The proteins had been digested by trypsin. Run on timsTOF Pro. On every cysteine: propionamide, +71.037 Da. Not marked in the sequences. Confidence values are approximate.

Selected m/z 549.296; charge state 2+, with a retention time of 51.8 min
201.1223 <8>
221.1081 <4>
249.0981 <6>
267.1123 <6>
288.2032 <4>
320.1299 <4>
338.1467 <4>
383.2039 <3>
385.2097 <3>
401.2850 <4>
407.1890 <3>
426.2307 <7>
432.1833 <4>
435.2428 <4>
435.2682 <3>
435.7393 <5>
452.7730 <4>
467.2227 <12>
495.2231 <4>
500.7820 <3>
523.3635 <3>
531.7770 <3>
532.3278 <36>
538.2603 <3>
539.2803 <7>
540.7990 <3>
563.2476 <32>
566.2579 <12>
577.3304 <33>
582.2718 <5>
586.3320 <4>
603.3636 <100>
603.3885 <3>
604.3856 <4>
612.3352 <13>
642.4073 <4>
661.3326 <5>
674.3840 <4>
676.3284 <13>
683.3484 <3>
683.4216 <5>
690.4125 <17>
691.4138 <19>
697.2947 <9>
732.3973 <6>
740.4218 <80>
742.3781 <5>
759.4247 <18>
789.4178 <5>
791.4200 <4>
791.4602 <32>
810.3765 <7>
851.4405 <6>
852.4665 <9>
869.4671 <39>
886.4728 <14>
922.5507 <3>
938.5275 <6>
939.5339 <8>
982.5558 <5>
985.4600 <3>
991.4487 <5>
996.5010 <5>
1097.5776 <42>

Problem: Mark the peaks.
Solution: 288.2032 is y2, 401.2850 is y3, 532.3278 is y4, 603.3636 is y5, 740.4218 is y6, 869.4671 is y7, 435.2428 is y7^2+, 982.5558 is y8, 495.2231 is b4, 566.2579 is b5, 697.2947 is b6, 810.3765 is b7, 586.3320 is y5-NH3, 851.4405 is y7-H2O, 426.2307 is y7-H2O^2+, 201.1223 is a2, 467.2227 is a4, 538.2603 is a5, 1097.5776 is parent, 338.1467 is EHA internal

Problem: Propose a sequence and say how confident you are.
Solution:
  DLEHAMLLR (prob. 0.99)

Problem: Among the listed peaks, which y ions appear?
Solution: y2, y3, y4, y5, y6, y7 and y8.

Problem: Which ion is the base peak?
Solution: m/z 603.3636 is assigned as y5, that is, the last 5 residues (AMLLR), charge 1+.

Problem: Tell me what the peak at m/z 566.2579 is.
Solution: The signal at m/z 566.2579 is annotated b5: the first 5 residues (DLEHA), charge 1+.

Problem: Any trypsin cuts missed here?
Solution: Count: 0.